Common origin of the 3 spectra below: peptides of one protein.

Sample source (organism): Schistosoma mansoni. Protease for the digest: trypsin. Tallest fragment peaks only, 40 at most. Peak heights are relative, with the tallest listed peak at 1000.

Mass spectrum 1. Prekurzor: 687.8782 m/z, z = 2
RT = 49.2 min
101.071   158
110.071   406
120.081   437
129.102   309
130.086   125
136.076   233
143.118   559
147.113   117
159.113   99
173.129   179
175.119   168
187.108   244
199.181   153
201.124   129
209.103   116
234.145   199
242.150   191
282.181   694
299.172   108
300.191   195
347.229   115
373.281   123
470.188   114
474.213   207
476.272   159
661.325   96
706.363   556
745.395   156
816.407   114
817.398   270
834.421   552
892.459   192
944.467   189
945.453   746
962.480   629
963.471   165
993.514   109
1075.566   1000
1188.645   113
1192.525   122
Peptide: VSILQQTEELSK (99%)
Identified fragments: [(147.113, "y1"), (234.145, "y2"), (347.229, "y3"), (476.272, "y4"), (706.363, "y6"), (834.421, "y7"), (962.480, "y8"), (1075.566, "y9"), (1188.645, "y10"), (187.108, "b2"), (300.191, "b3"), (129.102, "y1-H2O"), (130.086, "y1-NH3"), (816.407, "y7-H2O"), (817.398, "y7-NH3"), (944.467, "y8-H2O"), (945.453, "y8-NH3"), (282.181, "b3-H2O"), (159.113, "a2"), (173.129, "internal SI-CO"), (201.124, "internal SI"), (242.150, "internal LQ"), (101.071, "immonium Q")]

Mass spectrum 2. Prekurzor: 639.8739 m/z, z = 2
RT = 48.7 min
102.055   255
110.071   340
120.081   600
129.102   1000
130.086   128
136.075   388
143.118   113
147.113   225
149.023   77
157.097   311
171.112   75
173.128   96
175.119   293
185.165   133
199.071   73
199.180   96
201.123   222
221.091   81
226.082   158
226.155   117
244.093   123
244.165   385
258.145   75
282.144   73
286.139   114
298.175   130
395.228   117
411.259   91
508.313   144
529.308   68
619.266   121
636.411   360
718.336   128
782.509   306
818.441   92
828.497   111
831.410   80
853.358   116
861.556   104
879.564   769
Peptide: GVENPPSILKPK (99%)
Identified fragments: [(147.113, "y1"), (244.165, "y2"), (782.509, "y7"), (879.564, "y8"), (157.097, "b2"), (286.139, "b3"), (130.086, "y1-NH3"), (226.155, "y2-H2O"), (861.556, "y8-H2O"), (129.102, "a2"), (258.145, "a3"), (173.128, "internal SI-CO"), (201.123, "internal SI"), (226.082, "internal EN-H2O"), (244.093, "internal EN"), (282.144, "internal PPS"), (298.175, "internal PSI"), (395.228, "internal PPSI"), (411.259, "internal PSIL"), (508.313, "internal PPSIL"), (102.055, "immonium E")]

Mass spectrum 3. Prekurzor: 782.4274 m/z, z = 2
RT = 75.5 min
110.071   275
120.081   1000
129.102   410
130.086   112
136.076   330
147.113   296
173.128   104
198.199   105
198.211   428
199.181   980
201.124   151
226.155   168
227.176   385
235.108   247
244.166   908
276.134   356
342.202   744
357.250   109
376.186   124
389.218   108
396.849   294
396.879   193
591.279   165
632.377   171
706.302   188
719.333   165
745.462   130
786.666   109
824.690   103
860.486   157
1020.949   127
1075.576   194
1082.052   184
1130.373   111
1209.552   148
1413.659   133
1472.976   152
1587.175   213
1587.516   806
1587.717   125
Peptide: LLDFSQDIFQIPK (99%)
Identified fragments: [(147.113, "y1"), (244.166, "y2"), (357.250, "y3"), (632.377, "y5"), (745.462, "y6"), (860.486, "y7"), (1075.576, "y9"), (227.176, "b2"), (342.202, "b3"), (129.102, "y1-H2O"), (130.086, "y1-NH3"), (226.155, "y2-H2O"), (199.181, "a2"), (235.108, "internal FS"), (276.134, "internal FQ"), (376.186, "internal LDF"), (389.218, "internal IFQ"), (120.081, "immonium F")]

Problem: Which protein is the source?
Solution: Fragile X related 1, frx1 (G4VBN1).

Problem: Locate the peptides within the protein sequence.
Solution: VSILQQTEELSK (265-276), LLDFSQDIFQIPK (348-360), GVENPPSILKPK (432-443).

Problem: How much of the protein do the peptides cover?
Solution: The protein has 598 residues and they cover 37 of them (6%).